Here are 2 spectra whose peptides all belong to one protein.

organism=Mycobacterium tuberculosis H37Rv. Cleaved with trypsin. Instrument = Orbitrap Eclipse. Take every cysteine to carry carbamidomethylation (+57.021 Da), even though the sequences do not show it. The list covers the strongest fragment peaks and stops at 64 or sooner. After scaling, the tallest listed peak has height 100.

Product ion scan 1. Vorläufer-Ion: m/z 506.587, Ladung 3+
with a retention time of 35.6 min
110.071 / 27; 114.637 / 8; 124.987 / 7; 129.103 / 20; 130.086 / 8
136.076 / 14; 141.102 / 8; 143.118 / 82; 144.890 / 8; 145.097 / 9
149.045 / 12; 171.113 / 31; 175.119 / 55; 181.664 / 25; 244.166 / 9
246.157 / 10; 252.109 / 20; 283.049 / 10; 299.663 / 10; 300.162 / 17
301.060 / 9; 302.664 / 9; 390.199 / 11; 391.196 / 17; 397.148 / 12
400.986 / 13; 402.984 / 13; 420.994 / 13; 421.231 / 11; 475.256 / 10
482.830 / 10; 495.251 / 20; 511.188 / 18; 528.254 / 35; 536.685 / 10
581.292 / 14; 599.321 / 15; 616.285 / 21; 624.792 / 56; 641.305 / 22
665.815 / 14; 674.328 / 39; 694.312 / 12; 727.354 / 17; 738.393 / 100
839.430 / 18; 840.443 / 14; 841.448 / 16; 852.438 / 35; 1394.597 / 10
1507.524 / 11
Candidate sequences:
  AVVSGDHNPIHTDR [99%]
Peak annotations:
- 110.071: imm. H
- 143.118: a2
- 171.113: b2
- 175.119: y1
- 252.109: internal-HN
- 391.196: y3
- 397.148: internal-SGDH
- 495.251: y8^2
- 528.254: y4
- 616.285: y11-NH3^2
- 624.792: y11^2
- 665.815: y12-NH3^2
- 674.328: y12^2
- 738.393: y6
- 852.438: y7

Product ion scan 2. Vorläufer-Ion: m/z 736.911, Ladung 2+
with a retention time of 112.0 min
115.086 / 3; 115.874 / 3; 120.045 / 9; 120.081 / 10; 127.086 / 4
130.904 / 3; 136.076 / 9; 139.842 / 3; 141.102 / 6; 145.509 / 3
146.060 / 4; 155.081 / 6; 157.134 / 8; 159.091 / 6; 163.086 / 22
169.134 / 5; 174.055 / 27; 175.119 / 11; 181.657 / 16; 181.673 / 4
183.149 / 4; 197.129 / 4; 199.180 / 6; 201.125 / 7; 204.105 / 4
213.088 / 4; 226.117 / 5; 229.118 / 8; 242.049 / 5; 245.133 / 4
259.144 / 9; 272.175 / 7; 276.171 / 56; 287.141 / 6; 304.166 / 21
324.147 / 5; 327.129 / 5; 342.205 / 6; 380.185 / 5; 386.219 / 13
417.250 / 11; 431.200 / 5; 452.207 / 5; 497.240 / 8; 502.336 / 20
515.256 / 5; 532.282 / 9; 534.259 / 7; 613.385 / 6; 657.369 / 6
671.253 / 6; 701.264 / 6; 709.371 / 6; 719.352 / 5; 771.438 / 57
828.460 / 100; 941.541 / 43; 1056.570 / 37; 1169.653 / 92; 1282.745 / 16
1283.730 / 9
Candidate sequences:
  W[Trp->Kynurenin]ILDLGPGDILTR [90%]
Peak annotations:
- 127.086: internal-GP-CO
- 155.081: internal-GP
- 159.091: imm. W
- 163.086: a1
- 175.119: y1
- 201.125: internal-LD-CO
- 229.118: internal-LD
- 259.144: y2-NH3
- 276.171: y2
- 304.166: b2
- 327.129: internal-GPGD
- 342.205: internal-ILD
- 386.219: y7^2
- 417.250: b3
- 502.336: y4
- 532.282: b4
- 771.438: y7
- 828.460: y8
- 941.541: y9
- 1056.570: y10
- 1169.653: y11
- 1282.745: y12

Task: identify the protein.
Probable fatty acid synthase Fas (Fatty acid synthetase) (fas, P95029).